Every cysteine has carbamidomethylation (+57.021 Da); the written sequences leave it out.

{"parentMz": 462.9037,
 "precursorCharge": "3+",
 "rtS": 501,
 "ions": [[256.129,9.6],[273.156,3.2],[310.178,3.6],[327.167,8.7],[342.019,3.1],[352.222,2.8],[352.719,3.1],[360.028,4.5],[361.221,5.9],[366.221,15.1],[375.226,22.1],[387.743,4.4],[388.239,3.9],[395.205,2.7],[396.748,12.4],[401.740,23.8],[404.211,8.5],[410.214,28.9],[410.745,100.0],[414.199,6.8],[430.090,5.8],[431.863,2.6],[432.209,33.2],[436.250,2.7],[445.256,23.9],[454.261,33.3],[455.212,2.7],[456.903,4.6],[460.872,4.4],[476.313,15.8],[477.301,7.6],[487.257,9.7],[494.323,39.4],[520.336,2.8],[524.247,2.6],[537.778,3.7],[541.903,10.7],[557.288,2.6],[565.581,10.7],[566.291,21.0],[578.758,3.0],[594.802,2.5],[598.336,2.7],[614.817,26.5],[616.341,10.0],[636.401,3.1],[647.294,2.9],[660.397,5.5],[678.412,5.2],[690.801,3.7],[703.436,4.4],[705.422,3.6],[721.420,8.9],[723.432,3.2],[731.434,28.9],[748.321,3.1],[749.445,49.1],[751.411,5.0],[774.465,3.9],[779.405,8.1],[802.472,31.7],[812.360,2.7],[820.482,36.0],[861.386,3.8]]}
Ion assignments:
- y3, 361.221
- y8++, 487.257
- y9++, 537.778
- y10++, 566.291
- y11++, 614.817
- y11+++, 410.214
- b3, 256.129
- b5, 414.199
- y10-H2O++, 557.288
- parent-H2O+++, 456.903
Candidate: GTPGTPERETSVR, 0.90
Chemical formula: C56H95N19O22
Calculated monoisotopic mass: 1385.6899 Da
Precursor mass error: -0.5 ppm
Share of listed intensity explained: 15%
Bond coverage: 5 of 12
Observed mass: 1385.689 Da

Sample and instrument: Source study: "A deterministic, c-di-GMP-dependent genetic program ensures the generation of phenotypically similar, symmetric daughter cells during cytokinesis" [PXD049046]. Material from Myxococcus xanthus was analysed. The study asks how the diguanylate cyclase DmxA is recruited to the cell division site in Myxococcus xanthus and how its cytokinesis-timed c-di-GMP burst yields phenotypically similar daughter cells. Proximity labelling with miniTurbo-tagged baits (DmxA, FtsK) versus an sfGFP-miniTurbo control was used in cephalexin-treated cells to find divisome partners. The sample: material: cells; treatment: biotin 100 µM and cephalexin 35 µg/ml; time: 4 h; medium: 1% CTT liquid medium; extract: streptavidin enrichment of biotinylated proteins, on-bead tryptic digest. Proteolysis was carried out with trypsin. The instrument was Orbitrap Exploris 480, and the fragmentation method was HCD.